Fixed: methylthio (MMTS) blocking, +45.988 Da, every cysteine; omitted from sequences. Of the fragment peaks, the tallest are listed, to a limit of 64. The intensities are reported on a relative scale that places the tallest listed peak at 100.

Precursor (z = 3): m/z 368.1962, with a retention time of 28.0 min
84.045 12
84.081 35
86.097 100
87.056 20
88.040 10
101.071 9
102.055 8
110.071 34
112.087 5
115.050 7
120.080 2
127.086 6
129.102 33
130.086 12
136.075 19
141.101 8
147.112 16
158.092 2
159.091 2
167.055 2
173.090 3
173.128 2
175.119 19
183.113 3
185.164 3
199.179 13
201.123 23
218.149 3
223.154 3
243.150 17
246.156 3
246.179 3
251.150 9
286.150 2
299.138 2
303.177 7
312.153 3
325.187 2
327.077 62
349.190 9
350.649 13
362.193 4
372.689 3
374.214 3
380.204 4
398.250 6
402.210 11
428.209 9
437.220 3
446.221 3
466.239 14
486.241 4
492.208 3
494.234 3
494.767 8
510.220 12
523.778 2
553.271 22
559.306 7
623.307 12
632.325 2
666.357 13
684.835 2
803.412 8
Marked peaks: 84.045 immonium E-18 | 84.081 immonium K-17 | 102.055 immonium E | 112.087 immonium R-17 | 158.092 b2^2 | 159.091 immonium W | 175.119 y1 | 246.156 y2 | 286.150 y3-17 | 303.177 y3 | 362.193 p-18^3 | 374.214 y4
Matches:
- KWEREAGAR (90%)
Modified residues: none
Theoretical neutral mass: 1101.5679 Da
Mass error: -1.1 ppm
Explained intensity: 15%
Bond coverage: 5 of 8

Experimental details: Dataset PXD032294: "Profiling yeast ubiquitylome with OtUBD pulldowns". Source organism: Saccharomyces cerevisiae. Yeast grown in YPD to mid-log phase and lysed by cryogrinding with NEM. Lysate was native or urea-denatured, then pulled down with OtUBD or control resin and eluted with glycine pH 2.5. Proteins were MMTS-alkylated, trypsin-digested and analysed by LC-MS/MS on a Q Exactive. Digestion was done with trypsin. Tandem mass spectra were obtained on Q Exactive.